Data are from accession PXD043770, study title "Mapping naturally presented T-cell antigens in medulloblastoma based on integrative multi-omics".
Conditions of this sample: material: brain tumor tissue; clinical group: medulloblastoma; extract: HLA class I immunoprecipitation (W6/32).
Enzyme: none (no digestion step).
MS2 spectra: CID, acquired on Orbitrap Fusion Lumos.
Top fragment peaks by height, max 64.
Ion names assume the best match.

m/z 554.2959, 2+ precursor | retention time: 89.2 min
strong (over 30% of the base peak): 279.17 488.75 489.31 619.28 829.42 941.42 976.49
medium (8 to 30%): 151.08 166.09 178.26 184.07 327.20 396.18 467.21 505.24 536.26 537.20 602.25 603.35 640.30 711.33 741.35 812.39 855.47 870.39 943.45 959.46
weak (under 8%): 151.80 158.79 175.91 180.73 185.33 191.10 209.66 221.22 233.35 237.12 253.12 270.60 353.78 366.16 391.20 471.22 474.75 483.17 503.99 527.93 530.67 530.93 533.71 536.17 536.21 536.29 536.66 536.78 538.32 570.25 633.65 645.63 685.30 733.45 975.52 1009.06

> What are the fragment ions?
* 279.17 = y2
* 391.20 = b3
* 489.31 = y4
* 505.24 = b4
* 602.25 = b5-17
* 603.35 = y5
* 619.28 = b5
* 812.39 = b7-17
* 829.42 = b7
* 959.46 = b8-17
* 976.49 = b8

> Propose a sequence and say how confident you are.
NYLNNPLFL 0.99

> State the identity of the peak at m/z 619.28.
m/z 619.28 is b5: the first 5 residues (NYLNN), charge 1+.

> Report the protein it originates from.
PHD finger protein 21B (PHF21B, Q96EK2), residues 327 to 335.

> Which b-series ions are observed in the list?
b3, b4, b5, b7 and b8.